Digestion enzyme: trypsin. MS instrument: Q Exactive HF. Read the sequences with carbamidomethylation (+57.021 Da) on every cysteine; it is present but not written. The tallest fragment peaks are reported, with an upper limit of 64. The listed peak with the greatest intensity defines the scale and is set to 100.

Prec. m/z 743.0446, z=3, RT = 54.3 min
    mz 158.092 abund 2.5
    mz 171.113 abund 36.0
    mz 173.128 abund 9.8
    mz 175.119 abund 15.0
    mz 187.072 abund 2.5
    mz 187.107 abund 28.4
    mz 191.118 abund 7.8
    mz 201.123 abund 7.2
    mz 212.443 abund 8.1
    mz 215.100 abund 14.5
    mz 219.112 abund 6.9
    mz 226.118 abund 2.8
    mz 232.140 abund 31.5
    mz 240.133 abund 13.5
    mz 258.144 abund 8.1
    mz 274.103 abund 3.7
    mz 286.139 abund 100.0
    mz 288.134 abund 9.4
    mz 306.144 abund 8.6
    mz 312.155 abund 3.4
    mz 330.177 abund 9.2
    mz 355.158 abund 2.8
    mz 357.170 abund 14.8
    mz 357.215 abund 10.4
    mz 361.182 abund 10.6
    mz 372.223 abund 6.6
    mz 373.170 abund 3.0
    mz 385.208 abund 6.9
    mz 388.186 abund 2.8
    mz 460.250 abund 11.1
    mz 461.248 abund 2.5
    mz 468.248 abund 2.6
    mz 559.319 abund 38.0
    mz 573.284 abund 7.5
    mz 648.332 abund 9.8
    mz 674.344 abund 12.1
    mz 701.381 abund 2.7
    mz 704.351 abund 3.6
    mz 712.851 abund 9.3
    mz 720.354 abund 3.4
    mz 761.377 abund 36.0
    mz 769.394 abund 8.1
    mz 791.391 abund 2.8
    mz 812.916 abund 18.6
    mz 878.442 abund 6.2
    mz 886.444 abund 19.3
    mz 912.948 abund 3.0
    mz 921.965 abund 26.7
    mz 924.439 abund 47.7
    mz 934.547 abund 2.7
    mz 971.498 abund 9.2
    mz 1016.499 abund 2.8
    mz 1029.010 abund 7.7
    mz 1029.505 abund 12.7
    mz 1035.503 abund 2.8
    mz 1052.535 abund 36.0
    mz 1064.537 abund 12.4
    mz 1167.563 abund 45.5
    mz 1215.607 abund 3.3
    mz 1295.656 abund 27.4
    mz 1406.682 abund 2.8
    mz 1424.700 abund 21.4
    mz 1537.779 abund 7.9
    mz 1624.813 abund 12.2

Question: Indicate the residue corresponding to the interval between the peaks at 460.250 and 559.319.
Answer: Here the gap is 99.069, a match for valine (V) with its residue mass of 99.068.

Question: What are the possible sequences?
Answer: VADVAFSLEKDKYSDVIDGR
Chance of being right: 99%
Could also be: none

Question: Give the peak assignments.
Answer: 286.139 -> b3 | 924.439 -> y8 | 1167.563 -> y10 | 559.319 -> y5 | 171.113 -> b2 | 1052.535 -> y9 | 761.377 -> y7 | 232.140 -> y2 | 187.107 -> int. DV-CO | 1295.656 -> y11 | 921.965 -> y16^2 | 1424.700 -> y12 | 886.444 -> y15^2 | 812.916 -> y14^2 | 175.119 -> y1 | 215.100 -> int. DV | 1029.505 -> y18^2 M+1 | 1064.537 -> y19^2 | 1624.813 -> y14 | 674.344 -> y6 | 460.250 -> y4 | 357.215 -> a4 | 648.332 -> y11^2 | 173.128 -> int. SL-CO | 288.134 -> int. AFS-H2O | 712.851 -> y12^2 | 971.498 -> y17^2 | 306.144 -> int. AFS | 258.144 -> a3 | 769.394 -> y13^2 | 1537.779 -> y13 | 191.118 -> int. AF-CO | 1029.010 -> y18^2 | 201.123 -> int. SL | 385.208 -> b4 | 219.112 -> int. AF | 372.223 -> int. KDK | 373.170 -> int. EKD | 1406.682 -> y12-H2O | 1035.503 -> y9-NH3 | 355.158 -> int. EKD-H2O | 187.072 -> int. AD | 158.092 -> y1-NH3

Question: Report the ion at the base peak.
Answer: m/z 286.139 corresponds to b3, i.e. the first 3 residues (VAD), charge 1+.

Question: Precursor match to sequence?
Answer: The expected m/z is 743.0462, making the error -2.2 ppm.